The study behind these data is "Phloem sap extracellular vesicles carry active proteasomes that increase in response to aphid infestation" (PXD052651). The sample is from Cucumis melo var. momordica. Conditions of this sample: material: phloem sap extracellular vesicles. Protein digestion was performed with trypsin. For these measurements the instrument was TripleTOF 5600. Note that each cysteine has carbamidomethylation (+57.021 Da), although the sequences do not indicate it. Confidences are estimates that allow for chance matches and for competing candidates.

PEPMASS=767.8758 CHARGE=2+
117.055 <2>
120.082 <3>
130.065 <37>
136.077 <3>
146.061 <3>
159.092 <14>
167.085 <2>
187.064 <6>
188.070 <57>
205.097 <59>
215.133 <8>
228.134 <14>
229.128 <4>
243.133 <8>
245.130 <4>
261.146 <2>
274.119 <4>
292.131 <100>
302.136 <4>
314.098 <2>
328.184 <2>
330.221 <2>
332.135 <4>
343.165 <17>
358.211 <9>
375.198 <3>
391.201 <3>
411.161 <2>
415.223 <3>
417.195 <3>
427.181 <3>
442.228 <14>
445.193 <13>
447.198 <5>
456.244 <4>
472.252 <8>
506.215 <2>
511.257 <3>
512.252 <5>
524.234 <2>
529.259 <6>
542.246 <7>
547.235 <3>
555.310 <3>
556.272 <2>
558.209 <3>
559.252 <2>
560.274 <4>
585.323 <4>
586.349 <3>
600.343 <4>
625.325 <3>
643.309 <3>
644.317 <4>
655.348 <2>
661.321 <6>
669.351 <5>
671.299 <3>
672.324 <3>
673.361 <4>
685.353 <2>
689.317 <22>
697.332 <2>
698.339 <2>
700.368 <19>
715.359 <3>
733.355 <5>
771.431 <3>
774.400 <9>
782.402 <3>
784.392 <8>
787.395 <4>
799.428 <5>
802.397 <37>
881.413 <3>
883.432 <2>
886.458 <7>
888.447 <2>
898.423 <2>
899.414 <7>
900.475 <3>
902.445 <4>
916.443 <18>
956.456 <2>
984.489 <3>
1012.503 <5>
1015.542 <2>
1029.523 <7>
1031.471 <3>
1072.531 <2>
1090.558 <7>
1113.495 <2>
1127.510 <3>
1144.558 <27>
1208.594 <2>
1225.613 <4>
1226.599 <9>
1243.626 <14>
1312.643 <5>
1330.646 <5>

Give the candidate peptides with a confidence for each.
LEDSPFINLDVSW (99%)

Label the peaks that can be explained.
205.097 (y1), 292.131 (y2), 391.201 (y3), 506.215 (y4), 733.355 (y6), 1090.558 (y9), 243.133 (b2), 445.193 (b4), 542.246 (b5), 689.317 (b6), 802.397 (b7), 916.443 (b8), 1029.523 (b9), 1144.558 (b10), 1243.626 (b11), 1330.646 (b12), 274.119 (y2-H2O), 1072.531 (y9-H2O), 427.181 (b4-H2O), 524.234 (b5-H2O), 671.299 (b6-H2O), 784.392 (b7-H2O), 898.423 (b8-H2O), 899.414 (b8-NH3), 1012.503 (b9-NH3), 1127.510 (b10-NH3), 1225.613 (b11-H2O), 1226.599 (b11-NH3), 1312.643 (b12-H2O), 417.195 (a4), 661.321 (a6), 774.400 (a7), 888.447 (a8), 228.134 (IN internal), 245.130 (PF internal), 302.136 (DVS internal), 358.211 (PFI internal), 415.223 (LDVS internal), 442.228 (NLDV internal), 456.244 (INLD internal), 700.368 (PFINLD internal), 120.082 (immonium F), 159.092 (immonium W)

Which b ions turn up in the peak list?
b2, b4, b5, b6, b7, b8, b9, b10, b11 and b12.